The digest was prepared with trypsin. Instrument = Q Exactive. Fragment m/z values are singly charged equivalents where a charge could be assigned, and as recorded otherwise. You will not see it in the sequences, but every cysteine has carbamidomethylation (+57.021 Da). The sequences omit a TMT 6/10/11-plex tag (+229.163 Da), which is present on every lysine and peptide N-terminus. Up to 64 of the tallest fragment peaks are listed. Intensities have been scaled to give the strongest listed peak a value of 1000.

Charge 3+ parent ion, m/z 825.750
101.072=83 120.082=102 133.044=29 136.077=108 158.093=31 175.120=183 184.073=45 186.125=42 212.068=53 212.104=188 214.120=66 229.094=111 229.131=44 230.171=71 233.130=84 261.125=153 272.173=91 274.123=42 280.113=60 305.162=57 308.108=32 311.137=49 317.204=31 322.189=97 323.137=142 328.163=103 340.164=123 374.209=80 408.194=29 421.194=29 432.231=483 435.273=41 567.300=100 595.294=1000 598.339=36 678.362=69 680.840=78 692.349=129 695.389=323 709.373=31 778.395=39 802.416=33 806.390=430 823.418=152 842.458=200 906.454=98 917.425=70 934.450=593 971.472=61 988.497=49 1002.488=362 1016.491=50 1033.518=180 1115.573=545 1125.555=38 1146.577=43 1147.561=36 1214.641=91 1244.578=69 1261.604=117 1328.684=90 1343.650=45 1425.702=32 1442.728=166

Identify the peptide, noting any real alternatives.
{"SDYPNQVNNVLCFPYIFR": 0.99}

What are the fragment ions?
b3 595.29 | b6 934.45 | y8 1115.57 | b2 432.23 | b5 806.39 | y7 1002.49 | y5 695.39 | y6 842.46 | internal PN 212.10 | y1 175.12 | b7 1033.52 | y11 1442.73 | internal YP 261.13 | b4 692.35 | internal PNQ 340.16 | b9 1261.60 | internal NN 229.09 | imm. Y 136.08 | internal VNN 328.16 | imm. F 120.08 | a3 567.30 | a6 906.45 | y2 322.19 | y9 1214.64 | y10 1328.68 | internal YP-CO 233.13 | imm. Q 101.07 | internal PYI 374.21 | whole tag 230.17 | b6-NH3 917.43 | b9-NH3 1244.58 | y5-NH3 678.36 | internal VN 214.12 | internal CF-CO 280.11 | y2-NH3 305.16 | b7-NH3 1016.49 | b10-NH3 1343.65 | internal LC 274.12 | internal VN-CO 186.13 | y3 435.27 | a5 778.40 | b8 1147.56 | y4 598.34 | internal CF 308.11 | y11-NH3 1425.70 | y1-NH3 158.09 | b1 317.20 | internal FPY 408.19 | internal LCF 421.19 | imm. C(cam) 133.04